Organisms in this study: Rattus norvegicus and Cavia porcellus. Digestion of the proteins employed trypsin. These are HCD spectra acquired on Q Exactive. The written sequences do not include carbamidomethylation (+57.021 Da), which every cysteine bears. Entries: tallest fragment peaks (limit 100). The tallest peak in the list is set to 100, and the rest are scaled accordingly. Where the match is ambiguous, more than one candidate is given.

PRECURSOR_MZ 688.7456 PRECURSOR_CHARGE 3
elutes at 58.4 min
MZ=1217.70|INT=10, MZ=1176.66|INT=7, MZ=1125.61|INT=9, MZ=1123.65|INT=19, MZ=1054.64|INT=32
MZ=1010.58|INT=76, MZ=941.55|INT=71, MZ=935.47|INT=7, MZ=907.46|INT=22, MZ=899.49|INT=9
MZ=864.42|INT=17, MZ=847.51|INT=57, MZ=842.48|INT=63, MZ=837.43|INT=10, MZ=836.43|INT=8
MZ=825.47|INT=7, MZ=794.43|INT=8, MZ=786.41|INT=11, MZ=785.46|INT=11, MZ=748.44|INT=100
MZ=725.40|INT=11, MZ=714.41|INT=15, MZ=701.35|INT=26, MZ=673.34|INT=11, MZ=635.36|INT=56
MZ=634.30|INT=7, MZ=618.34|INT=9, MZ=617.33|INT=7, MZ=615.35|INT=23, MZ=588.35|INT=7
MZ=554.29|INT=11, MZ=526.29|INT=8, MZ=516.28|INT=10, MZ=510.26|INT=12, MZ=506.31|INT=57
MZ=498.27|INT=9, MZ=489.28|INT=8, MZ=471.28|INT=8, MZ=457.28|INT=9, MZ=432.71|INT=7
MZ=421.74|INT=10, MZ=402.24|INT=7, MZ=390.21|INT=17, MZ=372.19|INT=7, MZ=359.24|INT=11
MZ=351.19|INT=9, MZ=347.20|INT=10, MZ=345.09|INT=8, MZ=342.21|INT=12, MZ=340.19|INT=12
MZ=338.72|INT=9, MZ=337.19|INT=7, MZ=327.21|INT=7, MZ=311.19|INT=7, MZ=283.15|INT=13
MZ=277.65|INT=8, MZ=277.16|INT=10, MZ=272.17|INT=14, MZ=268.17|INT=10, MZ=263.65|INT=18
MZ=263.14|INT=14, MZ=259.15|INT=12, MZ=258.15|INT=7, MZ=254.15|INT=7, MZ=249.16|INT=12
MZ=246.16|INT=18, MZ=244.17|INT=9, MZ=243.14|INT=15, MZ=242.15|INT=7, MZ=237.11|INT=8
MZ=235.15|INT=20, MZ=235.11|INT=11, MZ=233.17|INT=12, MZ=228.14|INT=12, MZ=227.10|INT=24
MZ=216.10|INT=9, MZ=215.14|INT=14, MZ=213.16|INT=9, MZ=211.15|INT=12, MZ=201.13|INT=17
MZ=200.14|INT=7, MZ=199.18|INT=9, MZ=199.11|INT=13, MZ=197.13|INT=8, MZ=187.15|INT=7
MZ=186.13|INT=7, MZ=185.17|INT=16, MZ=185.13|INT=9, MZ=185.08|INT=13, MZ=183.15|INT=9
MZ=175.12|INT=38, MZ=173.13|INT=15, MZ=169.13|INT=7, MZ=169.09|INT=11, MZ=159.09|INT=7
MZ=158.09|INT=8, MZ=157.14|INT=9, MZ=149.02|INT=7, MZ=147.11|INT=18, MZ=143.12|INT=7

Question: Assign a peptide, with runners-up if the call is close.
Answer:
* KATSQVVAGVIYVIEFIAR, almost certain

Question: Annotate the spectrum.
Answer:
175.12	y1
246.16	y2
359.24	y3
506.31	y4
635.36	y5
748.44	y6
847.51	y7
1010.58	y8
1123.65	y9
200.14	b2
516.28	b5
615.35	b6
714.41	b7
785.46	b8
842.48	b9
421.74	b9²⁺
941.55	b10
471.28	b10²⁺
1054.64	b11
1217.70	b12
158.09	y1-NH3
489.28	y4-NH3
498.27	b5-H2O
157.14	int IA-CO
185.13	int IA
185.17	int VI-CO
213.16	int VI
215.14	int IE-CO
216.10	int SQ
228.14	int QV
235.15	int YV-CO
243.14	int IE
249.16	int IY-CO
263.14	int YV
277.16	int IY
327.21	int QVV
342.21	int VIE
372.19	int IEF-H2O
390.21	int IEF
Looks chimeric with: RHPYFYAPELLYYAEK, 3+, precursor 687.35. Ions: y1 147.11, y3 347.20, y4 510.26, b4 554.29, b5 701.35, y6 786.41, b6 864.42, y7 899.49